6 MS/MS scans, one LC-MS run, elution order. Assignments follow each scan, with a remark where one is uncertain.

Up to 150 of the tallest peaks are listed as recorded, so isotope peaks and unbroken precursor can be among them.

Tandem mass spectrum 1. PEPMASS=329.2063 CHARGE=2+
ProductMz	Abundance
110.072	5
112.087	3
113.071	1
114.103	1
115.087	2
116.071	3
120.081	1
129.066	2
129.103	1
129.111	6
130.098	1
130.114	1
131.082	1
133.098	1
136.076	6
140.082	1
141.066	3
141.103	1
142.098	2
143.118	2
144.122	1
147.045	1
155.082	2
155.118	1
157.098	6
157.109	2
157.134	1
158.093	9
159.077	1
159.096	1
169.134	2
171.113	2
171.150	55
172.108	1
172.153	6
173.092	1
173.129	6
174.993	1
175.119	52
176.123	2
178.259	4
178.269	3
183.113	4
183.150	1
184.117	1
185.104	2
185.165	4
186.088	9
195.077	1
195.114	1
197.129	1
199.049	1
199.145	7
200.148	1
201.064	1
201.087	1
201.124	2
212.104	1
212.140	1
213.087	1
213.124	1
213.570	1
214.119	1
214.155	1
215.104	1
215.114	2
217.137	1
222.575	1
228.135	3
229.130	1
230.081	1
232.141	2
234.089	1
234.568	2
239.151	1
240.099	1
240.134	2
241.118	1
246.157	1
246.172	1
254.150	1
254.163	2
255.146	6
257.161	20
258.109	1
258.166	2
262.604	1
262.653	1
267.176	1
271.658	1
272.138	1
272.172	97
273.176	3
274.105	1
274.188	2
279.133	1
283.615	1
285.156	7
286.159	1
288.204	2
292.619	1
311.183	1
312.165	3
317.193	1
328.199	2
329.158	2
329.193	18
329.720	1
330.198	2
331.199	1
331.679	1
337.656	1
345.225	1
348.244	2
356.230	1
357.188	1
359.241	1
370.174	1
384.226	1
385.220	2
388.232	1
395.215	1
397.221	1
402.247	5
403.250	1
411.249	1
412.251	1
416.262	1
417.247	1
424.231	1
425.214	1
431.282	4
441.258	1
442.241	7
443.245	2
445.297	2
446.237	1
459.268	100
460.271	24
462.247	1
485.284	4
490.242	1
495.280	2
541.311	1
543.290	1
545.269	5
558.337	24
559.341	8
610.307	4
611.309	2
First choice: VVGGAVR
Reliability: 0.98
Precursor error: +1.7 ppm
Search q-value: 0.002
Assignments: immonium R-NH3 (112.087) | int GA (129.066) | int VG-CO (129.103) | int AV-CO (143.118) | int AV-CO M+1 (144.122) | int VG (157.098) | y1-H2O (157.109) | y1-NH3 (158.093) | y1-NH3 M+1 (159.096) | int AV (171.113) | a2 (171.150) | a2 M+1 (172.153) | y1 (175.119) | y1 M+1 (176.123) | int GGA (186.088) | b2 (199.145) | b2 M+1 (200.148) | int VGG (214.119) | int GAV (228.135) | y2-NH3 (257.161) | y2-NH3 M+1 (258.166) | y2 (274.188) | int VGGA (285.156) | int VGGA M+1 (286.159) | y3 (345.225) | a5 (356.230) | b5 (384.226) | y4-NH3 (385.220) | y4 (402.247) | y4 M+1 (403.250) | y5-NH3 (442.241) | y5-NH3 M+1 (443.245) | y5 (459.268) | y5 M+1 (460.271) | y6-NH3 (541.311) | y6 (558.337) | y6 M+1 (559.341)

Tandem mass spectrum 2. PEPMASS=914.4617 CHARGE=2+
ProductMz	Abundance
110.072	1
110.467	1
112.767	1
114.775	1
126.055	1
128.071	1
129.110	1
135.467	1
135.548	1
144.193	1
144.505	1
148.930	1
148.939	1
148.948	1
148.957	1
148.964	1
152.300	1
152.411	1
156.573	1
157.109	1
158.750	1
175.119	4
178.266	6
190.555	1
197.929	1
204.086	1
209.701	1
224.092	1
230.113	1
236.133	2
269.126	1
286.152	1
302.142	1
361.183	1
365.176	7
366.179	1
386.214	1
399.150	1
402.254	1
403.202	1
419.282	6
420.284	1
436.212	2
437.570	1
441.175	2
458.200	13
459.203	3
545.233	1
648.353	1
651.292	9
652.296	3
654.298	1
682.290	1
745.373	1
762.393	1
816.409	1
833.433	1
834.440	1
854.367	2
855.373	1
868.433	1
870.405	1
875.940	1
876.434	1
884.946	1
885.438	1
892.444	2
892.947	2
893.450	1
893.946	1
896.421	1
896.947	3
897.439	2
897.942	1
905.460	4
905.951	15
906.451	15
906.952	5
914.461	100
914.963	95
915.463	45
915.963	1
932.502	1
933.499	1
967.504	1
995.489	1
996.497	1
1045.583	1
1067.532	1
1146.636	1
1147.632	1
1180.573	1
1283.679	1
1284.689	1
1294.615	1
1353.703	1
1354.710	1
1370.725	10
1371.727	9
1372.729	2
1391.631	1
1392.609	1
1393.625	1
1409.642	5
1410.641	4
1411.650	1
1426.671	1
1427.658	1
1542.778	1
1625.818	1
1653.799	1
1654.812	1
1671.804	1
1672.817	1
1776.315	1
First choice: unidentified

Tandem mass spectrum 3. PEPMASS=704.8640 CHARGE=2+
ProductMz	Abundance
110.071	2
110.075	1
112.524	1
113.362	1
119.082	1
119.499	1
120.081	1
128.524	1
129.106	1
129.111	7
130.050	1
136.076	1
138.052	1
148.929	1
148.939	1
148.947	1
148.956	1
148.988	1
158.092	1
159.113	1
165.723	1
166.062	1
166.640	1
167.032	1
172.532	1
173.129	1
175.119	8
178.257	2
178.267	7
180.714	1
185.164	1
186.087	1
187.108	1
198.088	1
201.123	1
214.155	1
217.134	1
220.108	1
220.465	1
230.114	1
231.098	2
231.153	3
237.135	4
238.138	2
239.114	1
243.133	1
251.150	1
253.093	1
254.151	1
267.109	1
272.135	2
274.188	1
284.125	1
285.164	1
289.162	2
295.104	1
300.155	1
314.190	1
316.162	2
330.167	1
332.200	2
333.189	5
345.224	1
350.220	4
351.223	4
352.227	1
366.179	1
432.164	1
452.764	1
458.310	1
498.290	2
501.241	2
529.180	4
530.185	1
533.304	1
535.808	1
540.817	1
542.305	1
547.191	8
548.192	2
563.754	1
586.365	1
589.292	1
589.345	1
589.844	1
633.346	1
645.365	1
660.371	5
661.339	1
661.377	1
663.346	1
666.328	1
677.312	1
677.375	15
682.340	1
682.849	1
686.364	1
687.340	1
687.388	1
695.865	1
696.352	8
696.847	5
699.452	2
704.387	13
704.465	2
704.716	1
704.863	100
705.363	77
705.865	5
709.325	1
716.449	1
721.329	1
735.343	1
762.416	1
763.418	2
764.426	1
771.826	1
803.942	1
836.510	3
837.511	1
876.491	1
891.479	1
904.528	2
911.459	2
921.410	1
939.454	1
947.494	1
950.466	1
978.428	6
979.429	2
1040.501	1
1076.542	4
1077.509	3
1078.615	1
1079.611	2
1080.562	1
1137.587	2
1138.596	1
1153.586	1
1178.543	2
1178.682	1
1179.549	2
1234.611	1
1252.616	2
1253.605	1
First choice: RDGYQTILEGTR
Reliability: 0.85
Precursor error: +2.0 ppm
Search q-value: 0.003
Protein: Cold shock protein (cspA3, Q2K913)
Position in protein: 60-71
Assignments: immonium Y (136.076) | y1-NH3 (158.092) | y1 (175.119) | b2 (272.135) | int LEG (300.155) | y3-NH3 (316.162) | y3 (333.189) | parent-H2O(2+) (695.865) | parent-NH3(2+) (696.352) | parent(2+) (704.863) | parent(2+) M+1 (705.363) | parent(2+) M+2 (705.865) | b6 (721.329) | b8 (947.494) | b9 (1076.542) | y9 (1080.562) | y10 (1137.587) | y10 M+1 (1138.596) | b11 (1234.611) | y11 (1252.616)

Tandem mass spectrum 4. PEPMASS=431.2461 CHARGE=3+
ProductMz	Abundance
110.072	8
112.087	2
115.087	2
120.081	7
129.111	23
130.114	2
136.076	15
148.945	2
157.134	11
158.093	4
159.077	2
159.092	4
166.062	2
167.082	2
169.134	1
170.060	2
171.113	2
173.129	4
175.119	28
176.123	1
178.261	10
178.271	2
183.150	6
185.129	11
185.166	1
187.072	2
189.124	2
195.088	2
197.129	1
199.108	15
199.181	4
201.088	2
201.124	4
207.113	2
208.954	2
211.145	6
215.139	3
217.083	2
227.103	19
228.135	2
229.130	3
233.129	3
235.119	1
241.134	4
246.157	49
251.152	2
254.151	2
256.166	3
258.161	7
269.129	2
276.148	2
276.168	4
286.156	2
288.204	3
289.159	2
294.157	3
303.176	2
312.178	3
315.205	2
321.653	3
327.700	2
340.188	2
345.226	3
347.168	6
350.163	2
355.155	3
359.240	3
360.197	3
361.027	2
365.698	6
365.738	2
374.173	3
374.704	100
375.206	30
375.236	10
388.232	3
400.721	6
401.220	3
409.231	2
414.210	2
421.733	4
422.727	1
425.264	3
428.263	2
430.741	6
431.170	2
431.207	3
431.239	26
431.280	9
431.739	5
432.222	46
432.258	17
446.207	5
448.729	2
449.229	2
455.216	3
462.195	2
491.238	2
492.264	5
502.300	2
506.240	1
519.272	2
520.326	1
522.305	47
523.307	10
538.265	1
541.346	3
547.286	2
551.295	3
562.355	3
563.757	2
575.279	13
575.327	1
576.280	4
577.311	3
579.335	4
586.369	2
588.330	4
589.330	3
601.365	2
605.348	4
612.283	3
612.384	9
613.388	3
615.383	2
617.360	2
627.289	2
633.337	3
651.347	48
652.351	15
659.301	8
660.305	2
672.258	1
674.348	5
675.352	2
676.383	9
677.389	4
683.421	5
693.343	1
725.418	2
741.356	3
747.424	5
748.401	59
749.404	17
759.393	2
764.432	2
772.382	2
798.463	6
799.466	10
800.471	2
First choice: none found

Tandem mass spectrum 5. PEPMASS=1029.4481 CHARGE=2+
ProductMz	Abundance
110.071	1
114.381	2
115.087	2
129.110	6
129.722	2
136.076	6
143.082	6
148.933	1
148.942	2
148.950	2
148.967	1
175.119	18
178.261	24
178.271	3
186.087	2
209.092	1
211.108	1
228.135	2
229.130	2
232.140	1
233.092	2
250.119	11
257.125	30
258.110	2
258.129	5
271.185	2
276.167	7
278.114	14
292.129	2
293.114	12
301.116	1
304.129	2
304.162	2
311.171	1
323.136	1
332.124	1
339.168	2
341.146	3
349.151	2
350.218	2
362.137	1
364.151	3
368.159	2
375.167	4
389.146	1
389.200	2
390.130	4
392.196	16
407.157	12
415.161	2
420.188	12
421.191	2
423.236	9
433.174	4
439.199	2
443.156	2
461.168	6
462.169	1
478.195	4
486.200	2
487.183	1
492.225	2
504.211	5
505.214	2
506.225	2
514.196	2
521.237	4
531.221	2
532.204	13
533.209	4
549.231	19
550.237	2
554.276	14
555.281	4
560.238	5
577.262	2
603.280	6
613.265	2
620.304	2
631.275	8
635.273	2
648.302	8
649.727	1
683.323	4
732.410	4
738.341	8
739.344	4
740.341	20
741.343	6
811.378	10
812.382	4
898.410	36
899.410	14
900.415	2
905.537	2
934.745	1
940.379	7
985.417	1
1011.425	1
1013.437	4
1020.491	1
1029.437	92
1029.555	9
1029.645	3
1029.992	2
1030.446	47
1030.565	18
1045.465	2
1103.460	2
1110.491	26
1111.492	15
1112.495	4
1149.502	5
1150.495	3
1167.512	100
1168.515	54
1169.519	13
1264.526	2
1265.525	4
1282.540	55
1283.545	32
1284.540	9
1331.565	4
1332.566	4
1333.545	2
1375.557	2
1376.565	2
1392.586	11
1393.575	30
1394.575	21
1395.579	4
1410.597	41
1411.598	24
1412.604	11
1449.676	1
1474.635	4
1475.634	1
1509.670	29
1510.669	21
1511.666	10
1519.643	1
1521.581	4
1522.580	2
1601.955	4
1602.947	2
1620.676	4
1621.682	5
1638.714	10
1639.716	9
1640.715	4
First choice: no reliable match

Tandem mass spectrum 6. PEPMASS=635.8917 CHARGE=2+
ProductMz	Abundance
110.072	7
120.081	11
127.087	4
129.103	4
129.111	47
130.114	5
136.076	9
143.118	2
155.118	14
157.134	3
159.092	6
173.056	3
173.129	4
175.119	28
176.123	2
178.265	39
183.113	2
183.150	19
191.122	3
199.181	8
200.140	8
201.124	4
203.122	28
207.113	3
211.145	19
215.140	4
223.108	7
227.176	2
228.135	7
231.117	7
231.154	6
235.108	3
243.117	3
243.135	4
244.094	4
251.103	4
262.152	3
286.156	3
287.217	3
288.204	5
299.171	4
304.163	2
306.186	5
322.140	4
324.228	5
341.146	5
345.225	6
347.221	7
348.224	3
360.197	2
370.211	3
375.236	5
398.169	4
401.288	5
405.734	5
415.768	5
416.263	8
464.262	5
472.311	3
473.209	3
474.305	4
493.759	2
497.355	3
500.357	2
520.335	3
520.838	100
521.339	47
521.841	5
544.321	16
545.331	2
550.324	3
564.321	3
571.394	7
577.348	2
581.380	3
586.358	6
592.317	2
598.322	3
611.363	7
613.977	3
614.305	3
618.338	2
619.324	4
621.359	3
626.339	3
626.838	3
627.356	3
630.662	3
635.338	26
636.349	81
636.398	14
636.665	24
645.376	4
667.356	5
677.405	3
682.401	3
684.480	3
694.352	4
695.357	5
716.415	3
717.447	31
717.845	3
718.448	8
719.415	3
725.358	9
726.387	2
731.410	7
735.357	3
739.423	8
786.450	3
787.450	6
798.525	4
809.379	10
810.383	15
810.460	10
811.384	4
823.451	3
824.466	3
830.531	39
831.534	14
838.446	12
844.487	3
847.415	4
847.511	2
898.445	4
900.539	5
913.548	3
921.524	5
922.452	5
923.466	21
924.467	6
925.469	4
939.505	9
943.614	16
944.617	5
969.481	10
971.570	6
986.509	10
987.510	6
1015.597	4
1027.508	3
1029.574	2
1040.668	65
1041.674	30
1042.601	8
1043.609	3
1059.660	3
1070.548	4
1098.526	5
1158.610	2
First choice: no confident match

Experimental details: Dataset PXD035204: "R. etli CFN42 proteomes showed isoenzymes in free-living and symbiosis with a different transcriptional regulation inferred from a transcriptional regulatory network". Sample source (organism): Rhizobium etli CFN 42. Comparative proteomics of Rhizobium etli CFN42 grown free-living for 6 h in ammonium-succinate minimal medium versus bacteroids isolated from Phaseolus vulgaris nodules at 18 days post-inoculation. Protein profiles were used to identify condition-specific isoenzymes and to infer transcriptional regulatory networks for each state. Recorded for this sample: strain: CFN42; material: free-living cells; setting: free-living culture; time: 6 h growth; medium: minimal medium with ammonium chloride and succinate. The proteins had been digested by trypsin. Instrument used: LTQ. Fragmentation used: HCD.